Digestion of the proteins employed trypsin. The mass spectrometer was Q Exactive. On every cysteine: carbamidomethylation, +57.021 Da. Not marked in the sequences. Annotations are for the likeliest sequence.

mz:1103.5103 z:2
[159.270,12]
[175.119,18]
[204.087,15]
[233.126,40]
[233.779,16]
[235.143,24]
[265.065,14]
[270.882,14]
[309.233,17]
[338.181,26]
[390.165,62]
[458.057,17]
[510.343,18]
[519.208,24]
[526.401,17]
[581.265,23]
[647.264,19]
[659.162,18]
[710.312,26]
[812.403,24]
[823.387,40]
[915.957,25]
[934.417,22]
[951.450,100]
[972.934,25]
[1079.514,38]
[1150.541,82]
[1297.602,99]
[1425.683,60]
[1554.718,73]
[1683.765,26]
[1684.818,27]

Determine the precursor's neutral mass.
2205.006 Da, where the mass equals 2 times (m/z − 1.00728).

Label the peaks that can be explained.
175.12 y1 | 338.18 y2 | 581.27 y4 | 710.31 y5 | 823.39 y6 | 951.45 y7 | 1079.51 y8 | 1150.54 y9 | 1297.60 y10 | 1425.68 y11 | 1554.72 y12 | 1683.77 y13 | 934.42 y7-NH3 | 235.14 a2 | 390.17 int. PYE | 519.21 int. PYEE | 647.26 int. PYEEQ

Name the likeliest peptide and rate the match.
YVPYEEQFAQQIENEYR (prob. 0.99)

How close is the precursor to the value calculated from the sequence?
Referenced to the computed m/z of 1103.5080, the error is +2.1 ppm.

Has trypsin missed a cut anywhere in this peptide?
None.

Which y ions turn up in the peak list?
y1, y2, y4, y5, y6, y7, y8, y9, y10, y11, y12 and y13.

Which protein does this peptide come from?
SEC23-interacting protein,Phospholipase DDHD2 (MEDL_67739, A0A8S3VJI1), residues 373 to 389.